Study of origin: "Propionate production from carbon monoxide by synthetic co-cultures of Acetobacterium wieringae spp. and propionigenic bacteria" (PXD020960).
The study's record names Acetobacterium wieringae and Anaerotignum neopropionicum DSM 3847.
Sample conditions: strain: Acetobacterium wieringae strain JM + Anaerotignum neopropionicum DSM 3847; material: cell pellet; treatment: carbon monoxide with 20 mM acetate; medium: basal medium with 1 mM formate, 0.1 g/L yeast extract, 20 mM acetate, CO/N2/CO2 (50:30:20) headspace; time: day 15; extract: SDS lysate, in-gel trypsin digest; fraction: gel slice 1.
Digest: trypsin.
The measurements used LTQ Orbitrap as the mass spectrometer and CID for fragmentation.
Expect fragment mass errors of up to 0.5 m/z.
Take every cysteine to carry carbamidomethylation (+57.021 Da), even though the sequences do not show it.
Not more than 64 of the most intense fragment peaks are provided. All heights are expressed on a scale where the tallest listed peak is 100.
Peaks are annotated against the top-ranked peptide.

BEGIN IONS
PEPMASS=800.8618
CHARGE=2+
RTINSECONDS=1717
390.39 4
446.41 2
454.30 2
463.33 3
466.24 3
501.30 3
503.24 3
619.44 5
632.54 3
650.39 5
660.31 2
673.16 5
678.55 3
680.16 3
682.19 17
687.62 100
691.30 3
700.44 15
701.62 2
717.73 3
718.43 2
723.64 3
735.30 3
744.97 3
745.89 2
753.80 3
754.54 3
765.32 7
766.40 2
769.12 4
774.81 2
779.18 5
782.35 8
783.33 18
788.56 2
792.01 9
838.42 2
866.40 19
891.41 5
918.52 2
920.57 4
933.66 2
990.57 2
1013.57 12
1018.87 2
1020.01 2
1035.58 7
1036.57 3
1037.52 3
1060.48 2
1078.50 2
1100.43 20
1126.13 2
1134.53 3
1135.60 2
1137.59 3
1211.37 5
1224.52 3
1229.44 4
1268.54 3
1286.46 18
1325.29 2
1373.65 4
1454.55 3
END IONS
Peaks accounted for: b5 501.30; y4 503.24; y5 650.39; y12²⁺ 700.44; b7 735.30; y6 779.18; precursor-H2O²⁺ 792.01; y7 866.40; y8 1013.57; y9 1100.43; y10 1229.44; y11-H2O 1268.54; y11 1286.46; b13 1454.55
Peptide call: SNIGESFSEM[+15.9949]LNEK
Match probability: 99%
Mods: oxidation on M10
Formula: C66H105N17O27S
Calculated mass: 1599.7087 Da
Intensity explained: 30%
Cleavages seen: 10 of 13
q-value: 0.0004
Protein: Peptidase C39-like domain-containing protein (CLNEO_23440, A0A136WCX2)
Organism: Anaerotignum neopropionicum
Cleavage: one end was not made by the enzyme
Residues the ladder does not order: S1-N2, L11-E13